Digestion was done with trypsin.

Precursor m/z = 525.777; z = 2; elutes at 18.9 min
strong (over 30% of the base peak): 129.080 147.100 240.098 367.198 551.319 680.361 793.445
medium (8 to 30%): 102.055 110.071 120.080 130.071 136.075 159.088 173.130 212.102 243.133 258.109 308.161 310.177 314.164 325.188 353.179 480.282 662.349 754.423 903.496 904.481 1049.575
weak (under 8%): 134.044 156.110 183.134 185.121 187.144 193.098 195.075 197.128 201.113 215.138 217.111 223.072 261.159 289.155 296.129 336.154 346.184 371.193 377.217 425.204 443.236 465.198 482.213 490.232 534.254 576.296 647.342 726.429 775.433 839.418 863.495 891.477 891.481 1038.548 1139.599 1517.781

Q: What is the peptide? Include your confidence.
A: EQLEALGYK
P(correct): 0.99

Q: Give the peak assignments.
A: 310.177 y2; 367.198 y3; 480.282 y4; 551.319 y5; 680.361 y6; 793.445 y7; 258.109 b2; 371.193 b3; 662.349 y6-H2O; 775.433 y7-H2O; 903.496 y8-H2O; 904.481 y8-NH3; 240.098 b2-H2O; 353.179 b3-H2O; 102.055 a1; 215.138 internal LE-CO; 243.133 internal LE; 136.075 immonium Y

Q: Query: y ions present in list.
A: y2, y3, y4, y5, y6 and y7.

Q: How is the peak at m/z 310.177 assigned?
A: Assignment for m/z 310.177: y2, i.e. the last 2 residues (YK), charge 1+.

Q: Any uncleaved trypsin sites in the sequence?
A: Count: 0.

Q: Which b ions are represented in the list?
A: b2 and b3.